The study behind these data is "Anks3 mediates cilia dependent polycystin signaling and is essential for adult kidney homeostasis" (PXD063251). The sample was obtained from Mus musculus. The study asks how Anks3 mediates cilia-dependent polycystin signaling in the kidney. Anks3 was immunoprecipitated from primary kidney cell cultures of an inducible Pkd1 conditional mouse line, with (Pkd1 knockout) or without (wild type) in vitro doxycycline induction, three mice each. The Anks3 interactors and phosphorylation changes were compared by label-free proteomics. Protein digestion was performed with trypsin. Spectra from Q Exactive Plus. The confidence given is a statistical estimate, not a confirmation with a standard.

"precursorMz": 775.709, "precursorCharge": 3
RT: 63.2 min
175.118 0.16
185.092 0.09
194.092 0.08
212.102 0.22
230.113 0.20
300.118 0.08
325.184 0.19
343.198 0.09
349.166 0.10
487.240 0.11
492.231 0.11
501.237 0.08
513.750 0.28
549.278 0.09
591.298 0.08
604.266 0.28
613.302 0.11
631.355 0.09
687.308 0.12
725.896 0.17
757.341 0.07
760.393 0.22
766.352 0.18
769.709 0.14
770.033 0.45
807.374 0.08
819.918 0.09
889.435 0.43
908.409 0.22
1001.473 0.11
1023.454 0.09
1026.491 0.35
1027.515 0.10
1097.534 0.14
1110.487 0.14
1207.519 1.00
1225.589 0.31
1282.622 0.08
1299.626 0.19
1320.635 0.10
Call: QSAERN[+0.9840]SNLVGAAHEELQQSR
Probability: 85%
Lower-ranked matches: none
Modifications: deamidation on N6
Formula: C93H153N33O37
Theoretical neutral mass: 2324.1105 Da
Intensity explained: 49%
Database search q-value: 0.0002
Protein's organism: Mus musculus
Interpreted peaks: 175.12: y1+ | 631.36: y5+ | 760.39: y6+ | 889.44: y7+ | 1026.49: y8+ | 513.75: y8++ | 1097.53: y9+ | 549.28: y9++ | 1225.59: y11+ | 613.30: y11++ | 819.92: y15++ | 687.31: b6+ | 1001.47: b9+ | 501.24: b9++ | 1299.63: b13+ | 492.23: b9-H2O++ | 1282.62: b13-NH3+ | 769.71: p-H2O+++ | 770.03: p-NH3+++